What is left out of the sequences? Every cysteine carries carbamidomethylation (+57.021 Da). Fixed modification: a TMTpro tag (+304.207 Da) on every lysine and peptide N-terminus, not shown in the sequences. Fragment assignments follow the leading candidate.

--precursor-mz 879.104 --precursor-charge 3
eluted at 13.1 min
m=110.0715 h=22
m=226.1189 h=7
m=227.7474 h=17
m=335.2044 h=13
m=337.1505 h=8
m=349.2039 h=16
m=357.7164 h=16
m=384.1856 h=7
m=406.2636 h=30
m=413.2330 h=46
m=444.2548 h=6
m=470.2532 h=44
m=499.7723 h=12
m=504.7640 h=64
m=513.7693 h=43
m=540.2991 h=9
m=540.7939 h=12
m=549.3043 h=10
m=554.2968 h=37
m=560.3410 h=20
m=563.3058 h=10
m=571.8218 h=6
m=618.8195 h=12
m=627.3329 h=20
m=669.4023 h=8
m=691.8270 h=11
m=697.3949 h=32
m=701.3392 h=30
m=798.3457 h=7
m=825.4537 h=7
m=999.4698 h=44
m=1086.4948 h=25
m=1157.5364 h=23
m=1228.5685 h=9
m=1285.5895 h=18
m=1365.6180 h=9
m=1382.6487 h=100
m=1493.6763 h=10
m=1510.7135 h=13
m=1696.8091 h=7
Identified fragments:
| m/z | ion |
|---|---|
| 1382.65 | y(14) |
| 504.76 | b(7)-H2O++ |
| 413.23 | b(5)++ |
| 470.25 | b(6)++ |
| 999.47 | y(9) |
| 513.77 | b(7)++ |
| 554.30 | b(8)-H2O++ |
| 697.39 | b(4) |
| 406.26 | b(1) |
| 701.34 | y(6) |
| 1086.49 | y(10) |
| 1157.54 | y(11) |
| 110.07 | imm(H) |
| 627.33 | b(9)++ |
| 560.34 | b(3) |
| 1285.59 | y(13) |
| 349.20 | b(4)++ |
| 1510.71 | y(15) |
| 618.82 | b(9)-NH3++ |
| 691.83 | y(14)++ |
| 1493.68 | y(15)-NH3 |
| 563.31 | b(8)++ |
| 1228.57 | y(12) |
| 1365.62 | y(14)-NH3 |
| 669.40 | a(4) |
| 825.45 | b(5) |
| 226.12 | internal-QP |
| 798.35 | y(7)-NH3 |
| 384.19 | internal-PGAAS |
| 1696.81 | y(17) |
| 444.25 | y(4) |
Peptide call: TPGHQNSVQPGAASPSNPCPATR
Reliability: 99%
Modified residues: only the fixed ones
Taxon: Homo sapiens
Precursor neutral mass: 2634.290 Da

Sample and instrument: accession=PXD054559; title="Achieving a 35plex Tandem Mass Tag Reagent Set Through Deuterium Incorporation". The specimen is from Homo sapiens. Recorded for this sample: material: cells. The digestion used trypsin. Precursor fragmentation: HCD.